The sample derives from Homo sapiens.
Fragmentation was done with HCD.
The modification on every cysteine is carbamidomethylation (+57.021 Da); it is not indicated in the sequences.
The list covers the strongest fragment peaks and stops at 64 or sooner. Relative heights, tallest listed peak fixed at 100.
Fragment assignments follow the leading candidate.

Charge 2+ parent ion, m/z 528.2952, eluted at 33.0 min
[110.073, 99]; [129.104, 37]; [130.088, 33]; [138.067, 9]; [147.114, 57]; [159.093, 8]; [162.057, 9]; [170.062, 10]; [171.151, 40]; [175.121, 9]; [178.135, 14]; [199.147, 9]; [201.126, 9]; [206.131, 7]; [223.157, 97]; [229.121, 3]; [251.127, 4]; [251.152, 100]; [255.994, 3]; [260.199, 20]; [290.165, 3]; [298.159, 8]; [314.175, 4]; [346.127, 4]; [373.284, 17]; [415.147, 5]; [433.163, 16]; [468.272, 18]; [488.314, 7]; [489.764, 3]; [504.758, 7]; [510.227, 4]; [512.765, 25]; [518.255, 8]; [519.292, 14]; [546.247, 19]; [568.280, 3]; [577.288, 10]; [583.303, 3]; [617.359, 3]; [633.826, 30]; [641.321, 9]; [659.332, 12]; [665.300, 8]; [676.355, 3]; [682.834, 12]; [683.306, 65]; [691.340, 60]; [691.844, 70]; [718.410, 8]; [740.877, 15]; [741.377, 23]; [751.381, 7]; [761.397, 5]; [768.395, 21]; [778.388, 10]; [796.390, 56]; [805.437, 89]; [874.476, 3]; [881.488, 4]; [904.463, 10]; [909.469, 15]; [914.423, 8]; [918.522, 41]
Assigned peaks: y1 147.11, y2 260.20, y3 373.28, y4 488.31, y5 617.36, y6 718.41, y7 805.44, y8 918.52, b2 251.15, b5 568.28, b6 683.31, b7 796.39, b8 909.47, y1-H2O 129.10, y1-NH3 130.09, b6-H2O 665.30, a2 223.16, a7 768.40, parent-H2O^2 519.29, internal LS 201.13, internal DL 229.12, internal TED 346.13, internal STED 433.16, imm. H 110.07
Sequence: HLSTEDLIK, probability 99%
Mods: none; Molecular formula: C46H78N12O16; Intensity explained: 61%; Measured neutral mass: 1054.576 Da; Order taken from the database: none